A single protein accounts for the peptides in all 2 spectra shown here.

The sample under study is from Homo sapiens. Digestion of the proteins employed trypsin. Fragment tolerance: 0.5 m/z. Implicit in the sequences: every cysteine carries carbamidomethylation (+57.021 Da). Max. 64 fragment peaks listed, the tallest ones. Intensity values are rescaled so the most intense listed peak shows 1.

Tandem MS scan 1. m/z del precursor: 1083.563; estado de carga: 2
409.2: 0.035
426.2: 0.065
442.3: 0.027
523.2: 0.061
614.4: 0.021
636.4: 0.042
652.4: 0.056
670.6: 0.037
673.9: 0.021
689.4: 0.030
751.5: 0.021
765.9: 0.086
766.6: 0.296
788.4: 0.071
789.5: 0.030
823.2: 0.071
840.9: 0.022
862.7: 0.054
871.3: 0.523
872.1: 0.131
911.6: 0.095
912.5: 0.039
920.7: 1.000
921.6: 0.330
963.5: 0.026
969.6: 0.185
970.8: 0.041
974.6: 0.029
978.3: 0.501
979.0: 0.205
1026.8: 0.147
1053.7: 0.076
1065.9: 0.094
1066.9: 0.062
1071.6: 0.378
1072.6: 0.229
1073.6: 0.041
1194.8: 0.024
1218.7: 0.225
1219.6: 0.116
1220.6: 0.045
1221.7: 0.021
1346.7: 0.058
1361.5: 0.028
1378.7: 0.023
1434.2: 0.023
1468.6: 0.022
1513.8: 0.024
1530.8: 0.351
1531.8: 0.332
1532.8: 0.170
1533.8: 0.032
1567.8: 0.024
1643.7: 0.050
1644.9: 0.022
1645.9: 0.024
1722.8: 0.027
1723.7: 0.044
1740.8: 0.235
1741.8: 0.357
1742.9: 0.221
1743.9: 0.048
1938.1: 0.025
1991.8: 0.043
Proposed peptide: NPDVPLPSKFPGEVGTAGEVR
ID confidence: 0.99
Assignments:
  409.2 b4-NH3+
  426.2 b4+
  442.3 y4-H2O+
  523.2 b5+
  614.4 y6-H2O+
  636.4 b6+
  673.9 y13++
  689.4 y7+
  765.9 y15++
  788.4 y8+
  789.5 y8+ 13C
  871.3 y17++
  911.6 y18-H2O++
  920.7 y18++
  974.6 y10+
  978.3 y19++
  1026.8 y20++
  1053.7 y11-H2O+
  1071.6 y11+
  1072.6 y11+ 13C
  1218.7 y12+
  1219.6 y12+ 13C
  1346.7 y13+
  1361.5 b13-NH3+
  1378.7 b13+
  1513.8 y15-NH3+
  1530.8 y15+
  1531.8 y15+ 13C
  1643.7 y16+
  1644.9 y16+ 13C
  1722.8 y17-H2O+
  1740.8 y17+
  1938.1 y19-NH3+

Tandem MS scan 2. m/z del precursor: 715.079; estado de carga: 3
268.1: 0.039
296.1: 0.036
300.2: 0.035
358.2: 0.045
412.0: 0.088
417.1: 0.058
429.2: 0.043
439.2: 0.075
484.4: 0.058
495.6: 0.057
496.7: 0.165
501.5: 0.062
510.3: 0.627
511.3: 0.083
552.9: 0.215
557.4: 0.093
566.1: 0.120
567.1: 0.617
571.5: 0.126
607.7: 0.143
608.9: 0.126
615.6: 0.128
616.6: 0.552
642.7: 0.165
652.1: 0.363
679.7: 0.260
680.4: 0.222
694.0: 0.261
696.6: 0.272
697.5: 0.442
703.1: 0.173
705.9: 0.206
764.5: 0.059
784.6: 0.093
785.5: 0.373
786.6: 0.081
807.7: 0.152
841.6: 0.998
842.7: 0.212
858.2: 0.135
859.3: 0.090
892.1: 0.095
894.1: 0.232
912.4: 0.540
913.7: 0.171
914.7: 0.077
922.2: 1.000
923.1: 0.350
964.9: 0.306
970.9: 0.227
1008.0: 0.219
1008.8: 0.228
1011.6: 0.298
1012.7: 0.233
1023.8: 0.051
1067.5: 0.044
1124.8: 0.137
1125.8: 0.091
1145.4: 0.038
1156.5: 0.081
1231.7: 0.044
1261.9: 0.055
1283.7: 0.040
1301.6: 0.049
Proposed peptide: KSAAATSPAPHLVAGPLLGTVGK
ID confidence: 0.99
Assignments:
  358.2 b4+
  429.2 b5+
  501.5 b11-H2O++
  510.3 b11++
  557.4 y6-NH3+
  567.1 b12++
  616.6 b13++
  652.1 b14++
  784.6 y8+
  785.5 b9+ or b17++
  807.7 y17++
  841.6 y9+
  842.7 y9+ 13C
  858.2 y18++
  912.4 y10+
  964.9 y21++
  970.9 b21++
  1008.0 y22++
  1011.6 y11+
  1012.7 y11+ 13C
  1124.8 y12+
  1125.8 y12+ 13C
  1231.7 b13+
  1261.9 y13+

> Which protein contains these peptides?
Protein capicua homolog (CIC, Q96RK0).